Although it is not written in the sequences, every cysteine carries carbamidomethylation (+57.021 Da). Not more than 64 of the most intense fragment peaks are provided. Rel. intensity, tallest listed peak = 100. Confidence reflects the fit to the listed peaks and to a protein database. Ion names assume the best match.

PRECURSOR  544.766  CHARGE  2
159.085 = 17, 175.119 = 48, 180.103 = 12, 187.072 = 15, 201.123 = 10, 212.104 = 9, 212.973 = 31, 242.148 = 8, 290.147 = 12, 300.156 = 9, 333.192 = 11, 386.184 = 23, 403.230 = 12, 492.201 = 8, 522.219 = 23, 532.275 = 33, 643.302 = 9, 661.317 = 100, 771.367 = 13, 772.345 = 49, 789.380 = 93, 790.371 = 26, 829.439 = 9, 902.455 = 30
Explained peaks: 175.119 is y1 +R; 290.147 is y2 +D; 403.230 is y3 +L; 532.275 is y4 +E; 661.317 is y5 +E; 789.380 is y6 +Q; 902.455 is y7 +I; 187.072 is b2 +AD; 300.156 is b3 +I; 643.302 is y5-H2O; 771.367 is y6-H2O; 772.345 is y6-NH3; 386.184 is y6-H2O++; 242.148 is internal IQ
Sequence: ADIQEELDR
Chance of being right: 99%
Runners-up: none in contention
Elemental formula: C44H73N13O19
Theoretical neutral mass: 1087.5146 Da
Explained intensity: 75%
Cleavages seen: 7 of 8
Organism: Brucella abortus
Precursor neutral mass: 1087.517 Da
Stretches of unproven order: A1-D2

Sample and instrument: Derived from Brucella abortus. Experimental condition: strain: 104-M; material: cells. Proteolysis: trypsin. For these measurements the instrument was Q Exactive.